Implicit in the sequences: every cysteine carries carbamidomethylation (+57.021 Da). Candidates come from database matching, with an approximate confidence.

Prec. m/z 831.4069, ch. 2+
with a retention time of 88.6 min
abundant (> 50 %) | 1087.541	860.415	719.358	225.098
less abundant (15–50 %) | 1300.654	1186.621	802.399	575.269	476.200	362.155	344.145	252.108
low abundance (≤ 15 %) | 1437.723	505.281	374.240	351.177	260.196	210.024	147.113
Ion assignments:
- y(1), 147.113
- y(2), 260.196
- y(3), 374.240
- y(4), 505.281
- y(7), 860.415
- y(10), 1087.541
- y(11), 1186.621
- y(12), 1300.654
- y(13), 1437.723
- y(13) 2+, 719.358
- b(2), 225.098
- b(3), 362.155
- b(4), 476.200
- b(5), 575.269
- b(8), 802.399
- b(3)-H2O, 344.145
- internal HN, 252.108
- internal HNV, 351.177
Peptide: SHHNVGGLPEEMNLK (prob. 0.99)
Share of listed intensity explained: 98%; Bonds covered: 9 of 14; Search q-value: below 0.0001; Observed mass: 1660.799 Da; Order not fixed by the main ion series: S1-H2, G6-L8, P9-E11

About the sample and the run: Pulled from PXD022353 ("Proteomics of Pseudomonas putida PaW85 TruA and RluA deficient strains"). Sample source (organism): Pseudomonas putida KT2440. Cleavage enzyme: trypsin. Instrument used: LTQ Orbitrap XL.